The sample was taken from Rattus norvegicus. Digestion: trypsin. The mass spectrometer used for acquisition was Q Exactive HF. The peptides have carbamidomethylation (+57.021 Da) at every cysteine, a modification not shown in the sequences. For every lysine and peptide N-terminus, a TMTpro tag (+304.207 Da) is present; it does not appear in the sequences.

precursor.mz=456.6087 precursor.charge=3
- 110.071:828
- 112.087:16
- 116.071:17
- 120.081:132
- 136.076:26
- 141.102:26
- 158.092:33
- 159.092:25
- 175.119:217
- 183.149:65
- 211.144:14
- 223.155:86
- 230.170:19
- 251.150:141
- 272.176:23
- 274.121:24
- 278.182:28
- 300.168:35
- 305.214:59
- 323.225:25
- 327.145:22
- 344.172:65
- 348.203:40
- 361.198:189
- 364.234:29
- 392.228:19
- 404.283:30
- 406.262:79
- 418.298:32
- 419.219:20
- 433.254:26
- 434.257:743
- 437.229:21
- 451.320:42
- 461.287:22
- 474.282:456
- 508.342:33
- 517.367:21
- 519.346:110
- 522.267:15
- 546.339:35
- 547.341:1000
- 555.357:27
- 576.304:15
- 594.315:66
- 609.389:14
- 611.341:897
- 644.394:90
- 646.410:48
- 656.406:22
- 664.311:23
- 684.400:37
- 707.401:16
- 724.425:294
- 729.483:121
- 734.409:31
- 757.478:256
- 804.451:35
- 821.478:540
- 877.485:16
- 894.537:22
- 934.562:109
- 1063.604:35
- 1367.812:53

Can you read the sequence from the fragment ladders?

The precursor sits at m/z 456.6087 with charge 3+, so the neutral mass is 1366.804 Da.

The y series goes from the C-terminus, and its starting value is water plus a proton (19.018):
y1 175.119: +156.101 = R
y2 361.198: +186.079 = W
y3 474.282: +113.084 = L/I
y4 611.341: +137.059 = H
y5 724.425: +113.084 = L/I
y6 821.478: +97.053 = P
y7 934.562: +113.084 = L/I
MH+ exceeds the last y ion by 433.25, corresponding to E with the terminal +304.21

b-ion ladder, read starting at the N-terminus, from a single proton (1.007):
b1 434.257: +433.250 = E with the terminal +304.21
b2 547.341: +113.084 = L/I
b3 644.394: +97.053 = P
b4 757.478: +113.084 = L/I
b5 894.537: +137.059 = H
From: last b ion; to: whole peptide (MH+ - H2O); difference: 455.26 = residues left unassigned

The spectrum is assigned to ELPLHLWR, calculated mass 1366.805 Da. The ladders do not distinguish L from I.

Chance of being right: 0.99
Fragment ions:
b2	547.34
y4	611.34
immonium H	110.07
b1	434.26
y6	821.48
y3	474.28
y5	724.43
b4	757.48
y1	175.12
y2	361.20
internal-LH	251.15
a4	729.48
a2	519.35
y7	934.56
b3	644.39
internal-LH-CO	223.16
a1	406.26
y4-NH3	594.32
internal-LP-CO	183.15
y2-NH3	344.17
intact tag	305.21
precursor	1367.81
internal-PLH	348.20
y6-NH3	804.45
y1-NH3	158.09
internal-LHL	364.23
immonium W	159.09
b5	894.54
internal-LPLH	461.29
internal-HLW	437.23
immonium R-NH3	112.09
y5-NH3	707.40
internal-LP	211.14